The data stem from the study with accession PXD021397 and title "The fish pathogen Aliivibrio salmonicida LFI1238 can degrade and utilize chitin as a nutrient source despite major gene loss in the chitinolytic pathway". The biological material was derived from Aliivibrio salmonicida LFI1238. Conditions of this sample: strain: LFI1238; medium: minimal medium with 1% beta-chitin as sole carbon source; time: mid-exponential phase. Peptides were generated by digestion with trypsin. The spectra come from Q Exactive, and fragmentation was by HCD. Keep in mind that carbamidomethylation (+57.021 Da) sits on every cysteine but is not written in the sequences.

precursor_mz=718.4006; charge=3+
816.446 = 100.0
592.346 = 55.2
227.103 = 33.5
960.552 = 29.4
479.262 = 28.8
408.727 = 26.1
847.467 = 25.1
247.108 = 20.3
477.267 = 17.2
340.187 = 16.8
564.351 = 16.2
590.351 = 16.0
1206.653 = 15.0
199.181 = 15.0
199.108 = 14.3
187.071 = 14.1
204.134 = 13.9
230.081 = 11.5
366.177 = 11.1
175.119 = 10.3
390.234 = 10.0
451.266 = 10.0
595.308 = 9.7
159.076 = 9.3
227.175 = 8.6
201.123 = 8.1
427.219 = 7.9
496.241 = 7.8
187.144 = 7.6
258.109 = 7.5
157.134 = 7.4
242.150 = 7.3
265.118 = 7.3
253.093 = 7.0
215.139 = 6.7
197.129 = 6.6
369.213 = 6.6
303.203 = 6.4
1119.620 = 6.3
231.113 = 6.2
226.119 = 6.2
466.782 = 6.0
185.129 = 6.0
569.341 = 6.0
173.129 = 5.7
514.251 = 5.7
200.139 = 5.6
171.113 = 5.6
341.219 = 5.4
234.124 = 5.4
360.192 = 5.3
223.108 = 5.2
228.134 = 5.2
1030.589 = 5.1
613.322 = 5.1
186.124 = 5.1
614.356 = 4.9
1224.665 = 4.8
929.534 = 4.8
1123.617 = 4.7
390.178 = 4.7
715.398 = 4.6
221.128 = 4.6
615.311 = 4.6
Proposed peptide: LIDHIPTGIYTIPEISSVGK (99%)
PTMs: none
Chemical formula: C99H161N23O30
Precursor mass error: +0.9 ppm
Cleavages seen: 13 of 19
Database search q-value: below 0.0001
Source protein: Soluble pyridine nucleotide transhydrogenase (sthA, B6ENT7)
Residues: 347-366
Species: Aliivibrio salmonicida
Observed mass: 2152.180 Da
Matched peaks: int TG (159.076); int GI (171.113); int IS-CO (173.129); y2-H2O (186.124); int TI-CO (187.144); int TI-H2O (197.129); int PT (199.108); a2 (199.181); int IS (201.123); y2 (204.134); int TI (215.139); int PE (227.103); b2 (227.175); int YT-H2O (247.108); int DH (253.093); int YT (265.118); y3 (303.203); int IPE (340.187); int IDH (366.177); int IPTG (369.213); y4 (390.234); y8++ (408.727); int PEIS (427.219); a4 (451.266); y5 (477.267); b4 (479.262); int PEISS (514.251); a5 (564.351); y6 (590.351); b5 (592.346); int PEISSV (613.322); y8 (816.446); b8 (847.467); y9 (929.534); b9 (960.552); b10 (1123.617); b11-H2O (1206.653); b11 (1224.665)